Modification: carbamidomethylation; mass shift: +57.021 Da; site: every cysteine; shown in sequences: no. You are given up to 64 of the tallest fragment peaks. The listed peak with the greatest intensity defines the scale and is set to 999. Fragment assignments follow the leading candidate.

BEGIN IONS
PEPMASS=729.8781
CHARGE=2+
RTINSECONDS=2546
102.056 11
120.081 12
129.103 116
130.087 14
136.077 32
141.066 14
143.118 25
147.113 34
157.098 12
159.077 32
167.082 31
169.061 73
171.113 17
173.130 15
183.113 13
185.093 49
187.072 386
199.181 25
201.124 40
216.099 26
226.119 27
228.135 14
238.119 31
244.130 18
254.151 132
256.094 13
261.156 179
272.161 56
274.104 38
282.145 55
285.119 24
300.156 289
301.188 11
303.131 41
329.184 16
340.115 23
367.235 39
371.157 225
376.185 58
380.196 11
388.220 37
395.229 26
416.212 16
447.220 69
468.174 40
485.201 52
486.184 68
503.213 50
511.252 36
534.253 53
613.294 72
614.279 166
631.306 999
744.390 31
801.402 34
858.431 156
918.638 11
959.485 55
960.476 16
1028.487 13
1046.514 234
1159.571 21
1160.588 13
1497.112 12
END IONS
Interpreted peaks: y1 +K at 147.113, y2 +N at 261.156, y3 +D at 376.185, y4 +A at 447.220, y5 +S at 534.253, y6 +P at 631.306, y7 +I at 744.390, y9 +GG at 858.431, y10 +T at 959.485, y11 +S at 1046.514, b2 +EG at 187.072, b3 +I at 300.156, y1-H2O at 129.103, y1-NH3 at 130.087, y2-NH3 at 244.130, y6-H2O at 613.294, y6-NH3 at 614.279, b2-H2O at 169.061, b3-H2O at 282.145, b4-H2O at 395.229, a1 at 102.056, a2 at 159.077, a3 at 272.161, int. GI-CO at 143.118, int. PS-CO at 157.098, int. PS-H2O at 167.082, int. GI at 171.113, int. IS-CO at 173.130, int. IS-H2O at 183.113, int. PS at 185.093, int. IS at 201.124, int. TGG at 216.099, int. GGI at 228.135, int. SAD-H2O at 256.094, int. SAD at 274.104, int. STGG at 303.131, int. TGGI at 329.184, int. PSAD at 371.157, int. PSADN at 485.201
Possible identities:
1. EGIISTGGIPSADNK - almost certain, 99%
Modified residues: none
Theoretical neutral mass: 1457.7362 Da
Error: +3.7 ppm
Bonds covered: 12 of 14
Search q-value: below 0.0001
Source protein: UDP-2,3-diacetamido-2,3-dideoxy-D-glucuronate 2-epimerase (wbpI, A0A0B7H0F6)
Position in protein: 160-174
Precursor neutral mass: 1457.742 Da

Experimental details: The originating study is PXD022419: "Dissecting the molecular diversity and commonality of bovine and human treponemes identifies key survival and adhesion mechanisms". Recorded for this sample: material: cell pellet. Proteins were digested with trypsin. Instrument used: Q Exactive.